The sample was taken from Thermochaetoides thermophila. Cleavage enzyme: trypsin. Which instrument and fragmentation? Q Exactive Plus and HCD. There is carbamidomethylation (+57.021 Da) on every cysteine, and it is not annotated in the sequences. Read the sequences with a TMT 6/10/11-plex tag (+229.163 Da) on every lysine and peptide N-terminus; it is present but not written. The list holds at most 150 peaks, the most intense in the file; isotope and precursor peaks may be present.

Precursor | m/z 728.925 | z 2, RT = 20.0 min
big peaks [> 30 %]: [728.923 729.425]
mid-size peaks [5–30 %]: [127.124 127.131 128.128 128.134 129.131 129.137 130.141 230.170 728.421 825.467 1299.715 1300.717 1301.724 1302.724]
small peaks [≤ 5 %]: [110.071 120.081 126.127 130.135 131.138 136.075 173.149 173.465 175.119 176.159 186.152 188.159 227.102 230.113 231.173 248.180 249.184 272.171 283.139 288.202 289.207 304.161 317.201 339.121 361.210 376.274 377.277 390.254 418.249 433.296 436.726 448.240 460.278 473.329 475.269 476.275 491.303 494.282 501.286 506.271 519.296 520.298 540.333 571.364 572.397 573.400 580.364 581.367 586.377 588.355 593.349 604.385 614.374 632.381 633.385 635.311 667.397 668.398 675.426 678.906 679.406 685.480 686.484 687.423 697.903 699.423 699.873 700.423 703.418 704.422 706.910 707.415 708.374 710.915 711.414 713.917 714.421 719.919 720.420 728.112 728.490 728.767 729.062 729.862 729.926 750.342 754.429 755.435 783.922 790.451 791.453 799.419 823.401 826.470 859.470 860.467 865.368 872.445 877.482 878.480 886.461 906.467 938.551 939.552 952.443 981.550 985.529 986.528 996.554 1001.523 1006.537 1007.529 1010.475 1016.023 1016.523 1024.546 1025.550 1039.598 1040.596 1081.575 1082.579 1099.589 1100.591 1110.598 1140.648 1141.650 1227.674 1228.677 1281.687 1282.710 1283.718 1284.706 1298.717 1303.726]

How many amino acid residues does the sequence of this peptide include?
10 amino acid residues.

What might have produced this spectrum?
STTIASSFGK
Reliability: 99%

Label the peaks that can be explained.
y(1)+ at 376.274, y(2)+ at 433.296, y(3)+ at 580.364, y(4)+ at 667.397, y(5)+ at 754.429, y(6)+ at 825.467, y(7)+ at 938.551, y(8)+ at 1039.598, y(9)+ at 1140.648, b(1)+ at 317.201, b(2)+ at 418.249, b(3)+ at 519.296, b(4)+ at 632.381, b(5)+ at 703.418, b(6)+ at 790.451, b(7)+ at 877.482, b(8)+ at 1024.546, b(9)+ at 1081.575, b(3)-H2O+ at 501.286, b(4)-H2O+ at 614.374, b(7)-H2O+ at 859.470, b(8)-H2O+ at 1006.537, a(1)+ at 289.207, a(2)+ at 390.254, a(3)+ at 491.303, a(4)+ at 604.385, a(5)+ at 675.426, a(8)+ at 996.554, precursor-H2O++ at 719.919, precursor++ at 728.923, imm(F) at 120.081, cleaved tag at 230.170, reporter ion at 126.127, reporter ion at 127.124, reporter ion at 127.131, reporter ion at 128.128, reporter ion at 128.134, reporter ion at 129.131, reporter ion at 129.137, reporter ion at 130.135, reporter ion at 130.141, reporter ion at 131.138, cleaved tag iso1 at 231.173, y(1)+ iso1 at 377.277, b(3)+ iso1 at 520.298, y(3)+ iso1 at 581.367, b(4)+ iso1 at 633.385, y(4)+ iso1 at 668.398, b(5)+ iso1 at 704.422, precursor-H2O++ iso1 at 720.420, precursor++ iso1 at 729.425, precursor++ iso2 at 729.926, y(5)+ iso1 at 755.435, b(6)+ iso1 at 791.453, y(6)+ iso1 at 826.470, b(7)-H2O+ iso1 at 860.467, b(7)+ iso1 at 878.480, y(7)+ iso1 at 939.552, b(8)+ iso1 at 1025.550, y(8)+ iso1 at 1040.596, b(9)+ iso1 at 1082.579, y(9)+ iso1 at 1141.650